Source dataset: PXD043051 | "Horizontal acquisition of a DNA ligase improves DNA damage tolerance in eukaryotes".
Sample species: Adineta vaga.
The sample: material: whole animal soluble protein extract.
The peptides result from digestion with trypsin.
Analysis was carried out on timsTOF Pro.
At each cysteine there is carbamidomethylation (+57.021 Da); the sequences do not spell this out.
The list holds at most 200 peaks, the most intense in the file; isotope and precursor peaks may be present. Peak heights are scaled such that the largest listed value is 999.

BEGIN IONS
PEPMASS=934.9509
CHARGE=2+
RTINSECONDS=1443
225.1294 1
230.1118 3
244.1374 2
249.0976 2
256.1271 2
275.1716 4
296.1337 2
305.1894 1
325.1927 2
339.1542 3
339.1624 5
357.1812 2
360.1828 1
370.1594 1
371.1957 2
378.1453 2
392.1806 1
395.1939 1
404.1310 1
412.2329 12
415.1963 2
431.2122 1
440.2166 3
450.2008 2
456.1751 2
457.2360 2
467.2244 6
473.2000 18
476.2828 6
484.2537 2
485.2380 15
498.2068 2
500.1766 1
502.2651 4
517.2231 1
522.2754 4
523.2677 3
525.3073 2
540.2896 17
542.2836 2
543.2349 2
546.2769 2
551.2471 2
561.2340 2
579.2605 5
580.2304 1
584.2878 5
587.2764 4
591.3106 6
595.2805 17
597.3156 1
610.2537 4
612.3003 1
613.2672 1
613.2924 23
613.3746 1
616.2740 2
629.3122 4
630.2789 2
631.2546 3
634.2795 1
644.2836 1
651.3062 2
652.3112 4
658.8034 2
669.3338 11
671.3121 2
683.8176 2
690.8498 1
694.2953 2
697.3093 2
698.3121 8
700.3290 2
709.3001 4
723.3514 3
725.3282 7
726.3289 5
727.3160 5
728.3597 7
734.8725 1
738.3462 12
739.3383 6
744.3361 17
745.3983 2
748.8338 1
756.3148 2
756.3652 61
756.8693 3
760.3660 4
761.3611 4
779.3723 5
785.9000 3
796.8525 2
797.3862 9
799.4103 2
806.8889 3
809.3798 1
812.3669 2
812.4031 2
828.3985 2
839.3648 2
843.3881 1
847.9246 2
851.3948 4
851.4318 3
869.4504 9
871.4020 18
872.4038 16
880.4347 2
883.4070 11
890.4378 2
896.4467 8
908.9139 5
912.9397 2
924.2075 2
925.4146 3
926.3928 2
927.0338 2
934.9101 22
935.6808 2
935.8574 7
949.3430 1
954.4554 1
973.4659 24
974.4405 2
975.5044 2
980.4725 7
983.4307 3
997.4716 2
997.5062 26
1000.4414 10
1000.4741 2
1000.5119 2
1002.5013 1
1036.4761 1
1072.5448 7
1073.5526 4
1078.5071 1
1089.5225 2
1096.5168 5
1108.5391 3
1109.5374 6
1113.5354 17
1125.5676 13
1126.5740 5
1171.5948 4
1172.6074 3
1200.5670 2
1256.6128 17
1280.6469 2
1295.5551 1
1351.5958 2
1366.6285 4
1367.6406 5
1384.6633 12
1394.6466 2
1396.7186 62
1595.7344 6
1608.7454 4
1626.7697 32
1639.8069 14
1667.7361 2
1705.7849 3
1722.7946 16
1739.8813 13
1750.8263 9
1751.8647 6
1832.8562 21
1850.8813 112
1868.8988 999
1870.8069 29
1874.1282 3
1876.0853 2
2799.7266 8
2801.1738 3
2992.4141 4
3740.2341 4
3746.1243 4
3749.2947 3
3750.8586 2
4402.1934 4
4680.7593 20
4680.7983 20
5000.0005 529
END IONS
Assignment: ELNQQMQQISEQHQK - 0.99
Theoretical neutral mass: 1867.8847 Da
Mass error: +1.4 ppm
Backbone bonds with an ion: 14 of 14
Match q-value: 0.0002
Fragment assignments:
- y2+, 275.17
- b3-H2O+, 339.16
- b3+, 357.18
- y3+, 412.23
- b4-H2O+, 467.22
- b4+, 485.24
- y4-NH3+, 523.27
- y4+, 540.29
- b5-H2O+, 595.28
- b5+, 613.29
- y5-NH3+, 652.31
- y5+, 669.33
- b6-NH3+, 727.32
- y6-H2O+, 738.35
- y6-NH3+, 739.34
- b6+, 744.34
- y6+, 756.37
- y7-H2O+, 851.43
- y7+, 869.45
- y8-NH3+, 980.47
- b8-NH3+, 983.43
- y8+, 997.51
- b8+, 1000.44
- b9-NH3+, 1096.52
- y9-NH3+, 1108.54
- b9+, 1113.54
- y9+, 1125.57
- y9+ iso1, 1126.57
- b10+, 1200.57
- y10+, 1256.61
- y11-NH3+, 1367.64
- y11+, 1384.66
- y13-H2O+, 1608.75
- y13+, 1626.77
- b14-NH3+, 1705.78
- b14+, 1722.79
- y14+, 1739.88
- precursor+, 1868.90
Likely also present: TQAGDPQVVTGSHDSTIR/2 at m/z 934.96, with b2+ 230.11, b5+ 473.20, y4+ 476.28, y5+ 591.31, b7+ 698.31, b8+ 797.39, b9+ 896.45, y9+ 973.47, y10+ 1072.54, y13+ 1396.72, y16+ 1639.81